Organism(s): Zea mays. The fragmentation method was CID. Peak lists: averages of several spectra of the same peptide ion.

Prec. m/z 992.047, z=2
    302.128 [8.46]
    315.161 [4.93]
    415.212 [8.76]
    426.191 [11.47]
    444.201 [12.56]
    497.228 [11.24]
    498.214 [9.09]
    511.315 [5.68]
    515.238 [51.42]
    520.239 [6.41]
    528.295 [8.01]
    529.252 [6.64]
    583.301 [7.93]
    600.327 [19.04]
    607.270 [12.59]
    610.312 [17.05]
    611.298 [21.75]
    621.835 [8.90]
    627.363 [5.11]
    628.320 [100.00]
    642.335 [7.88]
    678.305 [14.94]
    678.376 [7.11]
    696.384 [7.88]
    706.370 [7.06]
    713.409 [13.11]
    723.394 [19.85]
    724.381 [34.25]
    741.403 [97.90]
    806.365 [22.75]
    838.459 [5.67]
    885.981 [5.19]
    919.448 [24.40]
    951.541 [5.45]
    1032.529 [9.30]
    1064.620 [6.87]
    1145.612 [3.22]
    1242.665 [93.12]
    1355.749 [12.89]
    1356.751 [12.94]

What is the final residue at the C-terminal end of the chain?
Residue: arginine (R).

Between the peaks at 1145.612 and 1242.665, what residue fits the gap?
The separation is 97.053, consistent with proline (P) at residue mass 97.053.

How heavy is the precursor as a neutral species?
1982.079 Da, which is the difference m/z − 1.00728 multiplied by 2.

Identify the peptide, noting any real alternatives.
* NVTEALLPLLLQASSSGGGR (0.99)

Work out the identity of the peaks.
y6: 520.239
y7 +S: 607.270
y8 +A: 678.305
y9 +Q: 806.365
y10 +L: 919.448
y11 +L: 1032.529
y12 +L: 1145.612
y13 +P: 1242.665
y13++: 621.835
y14 +L: 1355.749
y14++: 678.376
b3 +NVT: 315.161
b4 +E: 444.201
b5 +A: 515.238
b6 +L: 628.320
b7 +L: 741.403
b8 +P: 838.459
b9 +L: 951.541
b10 +L: 1064.620
b4-H2O: 426.191
b5-H2O: 497.228
b5-NH3: 498.214
b6-H2O: 610.312
b6-NH3: 611.298
b7-H2O: 723.394
b7-NH3: 724.381
a6: 600.327
a7: 713.409
internal TEA: 302.128
internal TEAL: 415.212
y14 M+1: 1356.751

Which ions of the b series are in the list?
b3, b4, b5, b6, b7, b8, b9 and b10.

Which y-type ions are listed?
y6, y7, y8, y9, y10, y11, y12, y13 and y14.